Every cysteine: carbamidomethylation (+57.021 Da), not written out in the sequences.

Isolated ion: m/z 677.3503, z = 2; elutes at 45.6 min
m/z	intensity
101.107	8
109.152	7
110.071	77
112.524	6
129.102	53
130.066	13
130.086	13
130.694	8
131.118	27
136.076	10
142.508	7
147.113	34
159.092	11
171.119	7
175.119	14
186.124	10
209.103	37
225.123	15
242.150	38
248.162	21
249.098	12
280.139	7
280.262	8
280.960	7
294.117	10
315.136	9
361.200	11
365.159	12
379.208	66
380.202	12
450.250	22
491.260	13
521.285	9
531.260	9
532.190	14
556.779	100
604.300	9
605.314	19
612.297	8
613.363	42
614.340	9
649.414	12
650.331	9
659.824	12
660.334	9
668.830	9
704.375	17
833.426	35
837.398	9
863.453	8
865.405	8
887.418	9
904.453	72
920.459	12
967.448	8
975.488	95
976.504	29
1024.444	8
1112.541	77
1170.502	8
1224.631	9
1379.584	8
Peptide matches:
  LQHAAEVNGWTK (high)
PTMs: none | Calculated monoisotopic mass: 1352.6837 Da | Share of listed intensity explained: 71% | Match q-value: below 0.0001
Fragment assignments: 147.11 -> y1 | 248.16 -> y2 | 491.26 -> y4 | 605.31 -> y5 | 704.38 -> y6 | 833.43 -> y7 | 904.45 -> y8 | 975.49 -> y9 | 1112.54 -> y10 | 556.78 -> y10++ | 242.15 -> b2 | 379.21 -> b3 | 450.25 -> b4 | 521.29 -> b5 | 650.33 -> b6 | 863.45 -> b8 | 920.46 -> b9 | 604.30 -> b11++ | 129.10 -> y1-H2O | 130.09 -> y1-NH3 | 887.42 -> y8-NH3 | 612.30 -> y11-NH3++ | 225.12 -> b2-NH3 | 361.20 -> b3-H2O | 668.83 -> precursor-NH3++ | 209.10 -> internal HA | 280.14 -> internal HAA | 101.11 -> Imm-K | 110.07 -> Imm-H | 159.09 -> Imm-W

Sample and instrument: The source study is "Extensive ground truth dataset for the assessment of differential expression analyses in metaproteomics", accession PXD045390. Peptides were produced with trypsin as the protease. The spectra come from Orbitrap Exploris 480, and fragmentation was by HCD.